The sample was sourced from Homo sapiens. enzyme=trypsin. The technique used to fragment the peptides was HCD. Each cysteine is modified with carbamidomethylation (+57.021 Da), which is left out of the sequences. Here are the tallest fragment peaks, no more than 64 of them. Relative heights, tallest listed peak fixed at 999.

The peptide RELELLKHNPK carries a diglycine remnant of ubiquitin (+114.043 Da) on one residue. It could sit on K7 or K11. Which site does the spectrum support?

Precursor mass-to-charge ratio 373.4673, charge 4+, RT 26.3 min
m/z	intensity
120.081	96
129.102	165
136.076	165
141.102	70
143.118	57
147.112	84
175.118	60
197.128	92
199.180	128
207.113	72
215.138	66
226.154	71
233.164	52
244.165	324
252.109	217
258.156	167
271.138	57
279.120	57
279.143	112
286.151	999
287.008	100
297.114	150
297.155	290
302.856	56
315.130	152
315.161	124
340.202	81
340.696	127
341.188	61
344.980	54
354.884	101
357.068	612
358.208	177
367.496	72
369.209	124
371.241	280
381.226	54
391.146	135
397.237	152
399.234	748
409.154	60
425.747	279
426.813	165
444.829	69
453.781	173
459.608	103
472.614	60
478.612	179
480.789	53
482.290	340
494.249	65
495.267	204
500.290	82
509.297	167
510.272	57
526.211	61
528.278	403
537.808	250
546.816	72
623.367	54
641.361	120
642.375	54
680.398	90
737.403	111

With the modification at K7, the peptide reads RELELLK[GG]HNPK. When tested against y1 at 147.112, y2 at 244.165 and y4 at 495.267, the placement at K7 holds and the placement at K11 does not.

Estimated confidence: 99%
Explained peaks:
y1-H2O: 129.102
y1: 147.112
y2-H2O: 226.154
y2: 244.165
internal HN: 252.109
a2: 258.156
b2: 286.151
y3-H2O: 340.202
y3: 358.208
y5^2+: 369.209
a3: 371.241
b3-H2O: 381.226
b3: 399.234
y6^2+: 425.747
y7^2+: 482.290
internal K[GG]HN: 494.249
y4: 495.267
a4: 500.290
b4-H2O: 510.272
b4: 528.278
y8-H2O^2+: 537.808
y8^2+: 546.816
b5: 641.361
b5 isotope: 642.375
y5: 737.403